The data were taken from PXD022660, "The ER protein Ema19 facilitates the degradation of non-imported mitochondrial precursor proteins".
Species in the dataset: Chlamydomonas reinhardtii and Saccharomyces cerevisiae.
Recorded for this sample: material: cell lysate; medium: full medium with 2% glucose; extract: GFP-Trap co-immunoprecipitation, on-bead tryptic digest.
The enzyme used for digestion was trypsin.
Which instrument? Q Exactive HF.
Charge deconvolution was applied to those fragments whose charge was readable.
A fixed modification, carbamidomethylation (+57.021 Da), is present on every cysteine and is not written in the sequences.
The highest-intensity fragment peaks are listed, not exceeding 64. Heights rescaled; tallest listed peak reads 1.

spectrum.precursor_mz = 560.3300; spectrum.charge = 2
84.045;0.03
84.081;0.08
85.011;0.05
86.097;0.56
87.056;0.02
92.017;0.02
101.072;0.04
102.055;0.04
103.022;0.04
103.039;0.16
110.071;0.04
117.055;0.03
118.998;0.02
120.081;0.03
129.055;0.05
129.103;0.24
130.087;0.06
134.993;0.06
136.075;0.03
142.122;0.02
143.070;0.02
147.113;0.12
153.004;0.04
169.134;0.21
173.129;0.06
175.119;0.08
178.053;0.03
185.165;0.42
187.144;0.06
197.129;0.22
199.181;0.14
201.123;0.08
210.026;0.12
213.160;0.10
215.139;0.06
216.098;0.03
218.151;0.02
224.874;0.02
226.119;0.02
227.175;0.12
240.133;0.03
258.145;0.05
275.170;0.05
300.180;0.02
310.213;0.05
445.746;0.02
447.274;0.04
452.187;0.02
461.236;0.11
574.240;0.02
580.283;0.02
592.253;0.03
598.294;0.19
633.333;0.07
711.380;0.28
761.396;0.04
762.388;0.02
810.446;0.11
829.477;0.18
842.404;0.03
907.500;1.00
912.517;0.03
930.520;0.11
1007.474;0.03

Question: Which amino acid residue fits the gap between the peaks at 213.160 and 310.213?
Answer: The separation is 97.053, consistent with proline (P) at residue mass 97.053.

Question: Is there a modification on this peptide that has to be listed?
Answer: No modifications to list.

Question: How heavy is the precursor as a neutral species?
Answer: A neutral mass of 1118.645 Da follows from (m/z − 1.00728) × 2.

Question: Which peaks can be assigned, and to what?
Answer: {"y1 +K": 147.113, "y2 +Q": 275.170, "y4 +GE": 461.236, "y5 +H": 598.294, "y6 +I": 711.380, "y7 +V": 810.446, "y8 +P": 907.500, "b2 +LV": 213.160, "b3 +P": 310.213, "y1-H2O": 129.103, "y1-NH3": 130.087, "y2-NH3": 258.145, "y5-H2O": 580.283, "a2": 185.165, "VP-CO internal": 169.134, "VP internal": 197.129, "PVIH internal": 447.274, "HGEQ internal": 452.187, "PVIHGE internal": 633.333, "imm(E-H2O)": 84.045, "imm(K-NH3)": 84.081, "imm(L/I)": 86.097, "imm(Q)": 101.072, "imm(E)": 102.055, "imm(H)": 110.071}

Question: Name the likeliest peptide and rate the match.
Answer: LVPVIHGEQK (99%)

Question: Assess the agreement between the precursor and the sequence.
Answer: Computed m/z 560.3297, giving +0.6 ppm error.

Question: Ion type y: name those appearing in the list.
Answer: y1, y2, y4, y5, y6, y7 and y8.